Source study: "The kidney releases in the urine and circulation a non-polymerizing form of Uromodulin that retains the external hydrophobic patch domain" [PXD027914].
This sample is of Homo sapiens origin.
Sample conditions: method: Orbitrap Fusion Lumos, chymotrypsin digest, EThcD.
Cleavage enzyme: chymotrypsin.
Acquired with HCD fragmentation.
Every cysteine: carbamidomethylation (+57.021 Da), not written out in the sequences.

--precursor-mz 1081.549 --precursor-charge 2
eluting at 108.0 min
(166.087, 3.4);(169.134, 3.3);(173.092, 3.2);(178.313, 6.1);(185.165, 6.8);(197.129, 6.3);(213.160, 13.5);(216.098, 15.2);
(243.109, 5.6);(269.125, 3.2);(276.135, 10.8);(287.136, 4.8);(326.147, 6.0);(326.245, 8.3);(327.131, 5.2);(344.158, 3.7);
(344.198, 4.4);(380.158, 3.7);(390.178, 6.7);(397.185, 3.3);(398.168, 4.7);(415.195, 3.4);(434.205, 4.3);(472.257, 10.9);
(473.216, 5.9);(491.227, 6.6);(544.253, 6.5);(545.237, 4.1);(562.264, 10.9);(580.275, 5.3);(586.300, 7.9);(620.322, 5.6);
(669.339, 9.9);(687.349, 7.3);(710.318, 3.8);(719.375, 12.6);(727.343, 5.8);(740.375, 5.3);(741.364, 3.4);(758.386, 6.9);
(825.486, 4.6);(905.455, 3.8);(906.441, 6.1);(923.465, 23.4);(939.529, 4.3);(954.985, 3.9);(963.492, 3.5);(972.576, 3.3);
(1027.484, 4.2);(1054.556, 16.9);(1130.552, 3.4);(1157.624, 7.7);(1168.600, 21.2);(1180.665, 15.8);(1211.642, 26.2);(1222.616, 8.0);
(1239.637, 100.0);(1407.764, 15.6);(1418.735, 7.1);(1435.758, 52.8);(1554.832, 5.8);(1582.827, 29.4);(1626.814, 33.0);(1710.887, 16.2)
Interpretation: LVIVEDRNDNAPVFQNTAF (prob. 99%)
Mods: none
Formula: C96H148N26O31
Calculated mass: 2161.0804 Da
Intensity explained: 79%
Backbone bonds with an ion: 12 of 18
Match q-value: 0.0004
Peptide ends: one end was not made by the enzyme
Interpreted peaks:
166.09: y1
169.13: internal PV-CO
173.09: internal TA
185.17: a2
197.13: internal PV
213.16: b2
216.10: internal NT
243.11: internal QN
269.13: internal NTA-H2O
276.14: internal FQ
287.14: internal NTA
326.15: internal QNT-H2O
326.25: b3
344.16: internal QNT
344.20: internal PVF
390.18: internal FQN
398.17: internal DNAP
415.20: internal QNTA
434.21: y4-H2O
472.26: internal PVFQ
491.23: internal FQNT
562.26: y5-H2O
580.28: y5
586.30: internal PVFQN
620.32: b11²⁺
687.35: internal PVFQNT
710.32: y6-NH3
727.34: y6
825.49: b7
905.46: y8-H2O
906.44: y8-NH3
923.47: y8
939.53: b8
954.99: b17-NH3²⁺
963.49: b17²⁺
1054.56: b9
1168.60: b10
1211.64: a11
1222.62: b11-NH3
1239.64: b11
1407.76: a13
1418.74: b13-NH3
1435.76: b13
1554.83: a14
1582.83: b14
1710.89: b15